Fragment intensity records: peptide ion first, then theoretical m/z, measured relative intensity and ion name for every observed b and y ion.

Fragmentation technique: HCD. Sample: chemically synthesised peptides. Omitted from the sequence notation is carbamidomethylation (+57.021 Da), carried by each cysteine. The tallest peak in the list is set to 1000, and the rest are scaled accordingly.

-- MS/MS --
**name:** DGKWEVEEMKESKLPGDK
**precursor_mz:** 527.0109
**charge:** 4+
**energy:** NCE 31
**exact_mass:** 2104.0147
Ion m/z   int       ion
=============================
416.214   1000      y4
208.611   280       y4++
616.273   270       b5
319.161   220       y3
147.113   200       y1
695.848   130       y12++
529.298   120       y5
487.230   110       b4
715.341   110       b6
262.140   90        y2
301.151   90        b3
631.326   90        y11++
501.285   80        y9++
566.805   80        y10++
744.425   60        y7
873.468   60        y8
372.716   50        y7++
745.382   50        y13++
788.869   50        b13++
844.384   50        b7
308.640   40        b5++
563.943   40        b14+++
265.153   20        y5++
378.206   20        y10+++
602.298   20        y15+++
809.903   20        y14++
845.411   20        b14++
973.426   20        b8
1001.563  20        y9
173.056   10        b2
437.237   10        y8++
653.644   10        b17+++

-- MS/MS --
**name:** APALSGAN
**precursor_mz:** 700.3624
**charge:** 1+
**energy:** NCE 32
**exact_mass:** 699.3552
Ion m/z   int       ion
=============================
240.134   1000      b3
169.097   500       b2
353.218   400       b4
568.309   270       b7
497.272   240       b6
440.250   230       b5
461.235   210       y5
348.151   190       y4
133.061   180       y1
629.325   170       y7
204.098   80        y2
261.119   80        y3

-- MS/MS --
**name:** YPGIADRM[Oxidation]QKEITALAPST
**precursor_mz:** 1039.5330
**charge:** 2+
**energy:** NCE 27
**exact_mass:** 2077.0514
Ion m/z   int       ion
=============================
887.961   1000      b16++
304.150   400       y3
852.443   354       b15++
795.901   185       b14++
375.187   123       y4
1774.916  92        b16
709.858   46        b12++
760.382   46        b13++
909.475   46        y17++
980.004   46        b18++
1418.710  46        b12
1703.879  46        b15
207.098   31        y2
318.145   31        b3
431.229   31        b4
617.293   31        b6
660.356   31        y7
731.390   31        y13++
773.394   31        b7
936.488   31        b17++
1048.488  31        b9
1176.583  31        b10
1305.626  31        b11
261.123   15        b2
653.316   15        b11++
1590.794  15        b14

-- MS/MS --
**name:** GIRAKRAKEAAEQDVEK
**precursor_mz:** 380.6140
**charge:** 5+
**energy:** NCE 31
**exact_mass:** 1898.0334
Ion m/z   int       ion
=============================
384.904   1000      b11+++
276.155   815       y2
147.113   796       y1
576.852   704       b11++
427.918   629       b12+++
541.333   574       b10++
375.224   500       y3
641.373   407       b12++
490.251   333       y4
361.224   315       b10+++
505.815   315       b9++
441.293   148       b8++
470.604   148       b13+++
508.946   111       b14+++
188.116   74        y3++
337.545   74        b9+++
341.727   56        b6++
171.113   37        b2
327.214   37        b3
705.402   19        b13++

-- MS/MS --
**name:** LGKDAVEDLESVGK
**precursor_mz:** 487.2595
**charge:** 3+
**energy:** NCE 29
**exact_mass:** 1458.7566
Ion m/z   int       ion
=============================
519.277   1000      y5
747.388   830       y7
390.235   740       y4
204.134   630       y2
584.340   590       b6
828.410   580       b8
876.431   500       y8
632.361   460       y6
485.272   340       b5
673.844   340       y13++
303.203   250       y3
414.709   250       b8++
316.684   150       y6++
471.251   150       b9++
414.235   140       b4
713.383   110       b7
147.113   100       y1
1161.563  80        y11
357.195   70        b7++
171.113   60        b2
292.674   60        b6++
645.333   60        y12++
941.494   60        b9
975.499   60        y9
299.208   50        b3
1046.536  20        y10
374.198   10        y7++

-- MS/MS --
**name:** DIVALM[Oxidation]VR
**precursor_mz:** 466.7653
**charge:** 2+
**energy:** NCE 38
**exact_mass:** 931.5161
Ion m/z   int       ion
=============================
605.344   1000      y5
175.119   867       y1
229.118   844       b2
704.412   689       y6
534.307   489       y4
421.223   200       y3
328.187   156       b3
274.187   133       y2
267.657   44        y4++

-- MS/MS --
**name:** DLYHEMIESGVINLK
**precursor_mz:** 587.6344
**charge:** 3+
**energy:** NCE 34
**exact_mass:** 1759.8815
Ion m/z   int       ion
=============================
487.324   1000      y4
789.324   980       b6
730.446   790       y7
658.283   760       b5
374.240   650       y3
643.414   550       y6
902.408   310       b7
260.197   270       y2
859.488   270       y8
147.113   250       y1
586.392   230       y5
229.118   220       b2
529.241   190       b4
1031.450  110       b8
365.727   100       y7++
293.700   80        y5++
395.165   60        b6++
244.166   40        y4++
329.645   30        b5++
451.707   30        b7++
685.361   30        y12++
766.893   30        y13++
322.211   20        y6++
516.229   20        b8++
972.572   20        y9
1175.504  10        b10

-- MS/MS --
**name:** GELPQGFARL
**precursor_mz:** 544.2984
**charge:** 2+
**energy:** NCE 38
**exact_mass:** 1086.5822
Ion m/z   int       ion
=============================
788.441   1000      y7
563.330   710       y5
691.389   560       y6
187.071   400       b2
394.724   330       y7++
359.240   70        y3
506.309   70        y4
901.525   50        y8
288.203   40        y2
300.155   30        b3
132.102   10        y1

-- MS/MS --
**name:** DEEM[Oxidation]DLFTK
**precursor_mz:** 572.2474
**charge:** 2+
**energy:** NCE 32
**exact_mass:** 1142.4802
Ion m/z   int       ion
=============================
245.077   1000      b2
248.160   890       y2
395.229   840       y3
899.418   770       y7
623.340   590       y5
147.113   570       y1
770.375   540       y6
508.313   380       y4
636.182   90        b5
450.213   60        y7++
385.691   30        y6++
521.155   30        b4
749.266   30        b6
1028.460  20        y8

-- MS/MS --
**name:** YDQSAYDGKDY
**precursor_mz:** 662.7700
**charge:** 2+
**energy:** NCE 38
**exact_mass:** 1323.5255
Ion m/z   int       ion
=============================
279.098   1000      b2
482.225   730       y4
416.180   550       y7++
597.251   540       y5
425.203   420       y3
760.315   280       y6
407.156   250       b3
297.108   230       y2
182.081   220       y1
831.352   130       y7
918.384   130       y8
494.188   120       b4
514.720   60        b9++
565.225   50        b5
1161.469  40        y10
1028.432  30        b9
1046.443  20        y9
1143.459  20        b10
380.661   10        y6++

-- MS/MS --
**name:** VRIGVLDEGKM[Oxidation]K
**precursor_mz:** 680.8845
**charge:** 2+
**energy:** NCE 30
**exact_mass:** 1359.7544
Ion m/z   int       ion
=============================
1067.621  1000      b10
753.462   910       b7
294.148   580       y2
608.307   440       y5
882.504   320       b8
607.832   230       b11++
939.526   200       b9
147.113   180       y1
479.265   140       y4
256.177   130       b2
638.435   110       b6
534.314   90        b10++
1105.592  90        y10
422.243   50        y3
525.351   50        b5
723.334   50        y6
836.418   50        y7
992.508   40        y9
1214.656  40        b11
553.300   30        y10++

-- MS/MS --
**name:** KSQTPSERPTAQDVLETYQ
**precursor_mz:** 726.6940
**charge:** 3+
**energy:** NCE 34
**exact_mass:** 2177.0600
Ion m/z   int       ion
=============================
147.076   1000      y1
713.850   710       b13++
763.384   540       b14++
310.140   320       y2
819.926   310       b15++
884.447   190       b16++
934.971   100       b17++
656.336   80        b12++
445.241   50        b4
344.193   40        b3
592.307   40        b11++
216.134   20        b2
411.187   20        y3
653.314   20        y5
867.409   20        y7

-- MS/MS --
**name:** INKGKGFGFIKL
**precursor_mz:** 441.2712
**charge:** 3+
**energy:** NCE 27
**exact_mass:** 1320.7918
Ion m/z   int       ion
=============================
604.861   1000      y11++
547.840   461       y10++
260.197   308       y2
132.102   218       y1
949.525   205       b9
483.792   154       y9++
228.134   128       b2
577.371   103       y5
966.577   103       y9
595.856   90        b11++
781.461   90        y7
475.266   64        b9++
531.808   64        b10++
1062.609  64        b10
373.281   51        y3
271.176   26        b5++
373.221   26        b7++
413.251   26        b4
455.281   26        y8++
541.346   26        b5
724.439   26        y6
745.436   26        b7
362.723   13        y6++
520.349   13        y4
598.367   13        b6
909.556   13        y8